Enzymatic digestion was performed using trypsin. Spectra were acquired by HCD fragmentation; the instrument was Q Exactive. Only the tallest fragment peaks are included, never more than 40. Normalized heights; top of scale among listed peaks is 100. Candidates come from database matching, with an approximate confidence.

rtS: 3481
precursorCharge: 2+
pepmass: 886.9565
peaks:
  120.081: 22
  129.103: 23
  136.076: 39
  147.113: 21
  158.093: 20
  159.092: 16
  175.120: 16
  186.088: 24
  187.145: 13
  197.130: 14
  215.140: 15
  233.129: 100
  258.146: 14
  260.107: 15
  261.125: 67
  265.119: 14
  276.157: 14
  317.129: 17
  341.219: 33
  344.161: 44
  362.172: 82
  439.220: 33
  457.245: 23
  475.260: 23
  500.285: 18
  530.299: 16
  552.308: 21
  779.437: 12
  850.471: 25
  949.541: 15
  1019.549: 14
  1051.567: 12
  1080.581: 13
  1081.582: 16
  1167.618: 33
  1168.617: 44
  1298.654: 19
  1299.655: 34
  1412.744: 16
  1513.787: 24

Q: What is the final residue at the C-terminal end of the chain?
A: Residue: lysine (K).

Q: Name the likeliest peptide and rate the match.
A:
- PYTLMSMVANLLYEK - 99%

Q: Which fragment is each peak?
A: 233.129 [a2] | 362.172 [b3] | 261.125 [b2] | 344.161 [b3-H2O] | 1168.617 [y10 13C] | 136.076 [Imm-Y] | 341.219 [int NLL] | 1167.618 [y10] | 439.220 [y3] | 850.471 [y7] | 186.088 [int AN] | 475.260 [b4] | 457.245 [b4-H2O] | 129.103 [y1-H2O] | 147.113 [y1] | 552.308 [y4] | 158.093 [int AN-CO] | 1298.654 [y11] | 1081.582 [y9 13C] | 949.541 [y8] | 215.140 [int TL] | 276.157 [y2] | 265.119 [int YT] | 197.130 [int TL-H2O] | 258.146 [y2-H2O] | 187.145 [int TL-CO] | 1080.581 [y9] | 779.437 [y6]

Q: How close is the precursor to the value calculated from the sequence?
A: The expected m/z is 886.9517, making the error +5.4 ppm.

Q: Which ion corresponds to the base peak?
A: m/z 233.129 corresponds to a2, i.e. the first 2 residues (PY), charge 1+, minus CO.

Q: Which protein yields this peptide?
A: Proteasome subunit beta type-3 (PSMB3, P49720), residues 84 to 98.